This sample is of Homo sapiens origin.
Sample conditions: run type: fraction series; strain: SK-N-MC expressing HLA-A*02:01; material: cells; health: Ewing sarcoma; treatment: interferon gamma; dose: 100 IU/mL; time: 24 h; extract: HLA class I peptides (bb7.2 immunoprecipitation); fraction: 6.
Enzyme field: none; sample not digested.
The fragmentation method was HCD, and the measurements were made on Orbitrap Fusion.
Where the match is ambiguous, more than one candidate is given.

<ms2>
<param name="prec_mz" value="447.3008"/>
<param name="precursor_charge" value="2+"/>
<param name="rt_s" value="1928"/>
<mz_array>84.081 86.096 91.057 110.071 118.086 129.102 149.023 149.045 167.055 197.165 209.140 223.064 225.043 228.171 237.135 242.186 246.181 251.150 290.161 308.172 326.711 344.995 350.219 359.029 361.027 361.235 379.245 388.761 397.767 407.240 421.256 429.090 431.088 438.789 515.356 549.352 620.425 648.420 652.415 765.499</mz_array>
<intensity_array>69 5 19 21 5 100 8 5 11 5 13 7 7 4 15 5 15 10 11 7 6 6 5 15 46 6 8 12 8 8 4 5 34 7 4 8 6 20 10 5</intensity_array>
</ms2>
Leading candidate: KLHVAVKV (confident)
PTMs: none; Molecular formula: C42H76N12O9; Error: +1.4 ppm; Matched intensity: 43%; Backbone bonds with an ion: 6 of 7; Neutral mass: 892.587 Da; Order not fixed by the main ion series: V4-A5
Labelled peaks: imm. K-NH3 (84.081), imm. L/I (86.096), imm. H (110.071), y1+ (118.086), y2-H2O+ (228.171), b2+ (242.186), y2+ (246.181), internal-HVA (308.172), y6++ (326.711), internal-LHV (350.219), b3-H2O+ (361.235), b3+ (379.245), b7++ (388.761), internal-HVAV (407.240), internal-LHVA (421.256), p-NH3++ (438.789), y5+ (515.356), b5+ (549.352), a6+ (620.425), b6+ (648.420), y6+ (652.415), y7+ (765.499)